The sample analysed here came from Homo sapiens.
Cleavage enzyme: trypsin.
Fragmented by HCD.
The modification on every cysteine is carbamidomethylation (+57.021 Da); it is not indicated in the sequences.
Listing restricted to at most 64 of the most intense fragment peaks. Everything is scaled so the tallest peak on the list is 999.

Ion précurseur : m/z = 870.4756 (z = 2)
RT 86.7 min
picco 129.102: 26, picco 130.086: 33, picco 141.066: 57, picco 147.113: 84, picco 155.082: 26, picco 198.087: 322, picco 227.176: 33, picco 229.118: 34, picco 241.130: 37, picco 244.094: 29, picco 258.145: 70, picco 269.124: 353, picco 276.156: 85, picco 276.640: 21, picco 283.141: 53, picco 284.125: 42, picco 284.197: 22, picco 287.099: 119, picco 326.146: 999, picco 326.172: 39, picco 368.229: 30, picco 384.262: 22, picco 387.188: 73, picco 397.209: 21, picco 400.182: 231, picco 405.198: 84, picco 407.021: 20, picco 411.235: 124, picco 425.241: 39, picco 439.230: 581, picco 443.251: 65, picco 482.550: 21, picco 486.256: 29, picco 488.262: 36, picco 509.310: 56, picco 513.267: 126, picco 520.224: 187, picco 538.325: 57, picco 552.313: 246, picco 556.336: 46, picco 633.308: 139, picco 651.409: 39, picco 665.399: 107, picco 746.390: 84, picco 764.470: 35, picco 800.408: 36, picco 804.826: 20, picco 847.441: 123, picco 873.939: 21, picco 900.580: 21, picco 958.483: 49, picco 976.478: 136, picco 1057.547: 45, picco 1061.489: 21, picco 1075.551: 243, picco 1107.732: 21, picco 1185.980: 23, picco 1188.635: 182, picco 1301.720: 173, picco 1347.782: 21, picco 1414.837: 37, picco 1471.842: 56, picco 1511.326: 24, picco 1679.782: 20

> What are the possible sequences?
(carb)-PGAGLLLVETLLDEEK [very strong, 99%]

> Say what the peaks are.
147.113 -> y1, 276.156 -> y2, 405.198 -> y3, 520.224 -> y4, 633.308 -> y5, 746.390 -> y6, 847.441 -> y7, 976.478 -> y8, 1075.551 -> y9, 1188.635 -> y10, 1301.720 -> y11, 141.066 -> b1, 198.087 -> b2, 269.124 -> b3, 326.146 -> b4, 439.230 -> b5, 552.313 -> b6, 665.399 -> b7, 764.470 -> b8, 129.102 -> y1-H2O, 130.086 -> y1-NH3, 258.145 -> y2-H2O, 387.188 -> y3-H2O, 1057.547 -> y9-H2O, 241.130 -> a3, 411.235 -> a5, 227.176 -> int LL, 229.118 -> int VE, 284.197 -> int GLL, 443.251 -> int LVET

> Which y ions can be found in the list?
y1, y2, y3, y4, y5, y6, y7, y8, y9, y10 and y11.